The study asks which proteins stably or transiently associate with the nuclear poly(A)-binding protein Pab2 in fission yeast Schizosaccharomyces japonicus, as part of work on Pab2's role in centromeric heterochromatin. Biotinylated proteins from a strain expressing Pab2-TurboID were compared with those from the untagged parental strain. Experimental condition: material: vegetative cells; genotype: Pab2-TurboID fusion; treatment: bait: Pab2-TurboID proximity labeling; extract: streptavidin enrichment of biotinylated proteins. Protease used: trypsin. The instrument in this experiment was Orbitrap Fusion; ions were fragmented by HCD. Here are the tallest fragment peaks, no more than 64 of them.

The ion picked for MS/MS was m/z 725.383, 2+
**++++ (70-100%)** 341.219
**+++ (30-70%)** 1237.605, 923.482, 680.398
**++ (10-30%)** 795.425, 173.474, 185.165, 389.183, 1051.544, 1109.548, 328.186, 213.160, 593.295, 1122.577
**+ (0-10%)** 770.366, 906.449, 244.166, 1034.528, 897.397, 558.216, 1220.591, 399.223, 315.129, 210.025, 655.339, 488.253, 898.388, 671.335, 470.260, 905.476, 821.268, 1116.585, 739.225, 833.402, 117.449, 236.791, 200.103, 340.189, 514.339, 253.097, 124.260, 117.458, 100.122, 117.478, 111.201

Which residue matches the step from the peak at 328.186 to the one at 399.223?
Gap 71.037: alanine (A), residue mass 71.037.

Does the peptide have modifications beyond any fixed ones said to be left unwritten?
No modification to report.

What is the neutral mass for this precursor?
Evaluating 2 × (m/z − 1.00728) gives 1448.751 Da.

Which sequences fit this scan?
LVDAQQDPLEPPK (very strong)

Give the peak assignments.
y2: 244.17
y3: 341.22
y4: 470.26
y6: 680.40
y7: 795.43
y8: 923.48
y9: 1051.54
y10: 1122.58
y11: 1237.61
b2: 213.16
b3: 328.19
b4: 399.22
b6: 655.34
b7: 770.37
b10: 1109.55
y8-H2O: 905.48
y8-NH3: 906.45
y11-NH3: 1220.59
a2: 185.17
internal-AQ: 200.10
internal-DAQ: 315.13
internal-PLE: 340.19

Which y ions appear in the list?
y2, y3, y4, y6, y7, y8, y9, y10 and y11.

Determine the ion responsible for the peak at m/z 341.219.
The peak at m/z 341.219 is assigned to y3, which represents the last 3 residues (PPK), charge 1+.

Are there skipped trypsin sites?
Count: 0.